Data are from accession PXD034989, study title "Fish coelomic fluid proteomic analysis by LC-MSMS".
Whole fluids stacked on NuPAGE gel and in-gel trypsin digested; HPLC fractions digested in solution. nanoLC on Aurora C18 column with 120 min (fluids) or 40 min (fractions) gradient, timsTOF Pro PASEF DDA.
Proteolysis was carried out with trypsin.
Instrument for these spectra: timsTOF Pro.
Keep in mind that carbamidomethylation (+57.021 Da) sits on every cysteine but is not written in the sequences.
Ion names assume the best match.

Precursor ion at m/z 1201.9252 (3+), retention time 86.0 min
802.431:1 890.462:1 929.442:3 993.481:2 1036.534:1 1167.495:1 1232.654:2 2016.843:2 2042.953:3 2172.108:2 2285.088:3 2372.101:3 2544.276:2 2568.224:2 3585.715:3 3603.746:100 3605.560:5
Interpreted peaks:
| m/z | ion |
|---|---|
| 3603.75 | precursor |
| 2372.10 | b22 |
| 2042.95 | b19 |
| 929.44 | b17++ |
| 2285.09 | b21 |
| 1232.65 | y11 |
| 2172.11 | y20 |
| 993.48 | b18++ |
| 2568.22 | b24 |
| 2544.28 | y23 |
| 1036.53 | y9 |
| 802.43 | y7 |
Best candidate: NSDSEVSDLIEKDPTNIQGLESPVFSDNEIALK, probable
Modified residues: none | Chemical formula: C154H247N39O60 | Calculated monoisotopic mass: 3602.7475 Da | Bonds covered: 9 of 32 | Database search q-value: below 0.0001 | Order taken from the database: N1-I10, E11-D13, P14-I17, L20-E21, P23-V24, F25-S26, D27-K33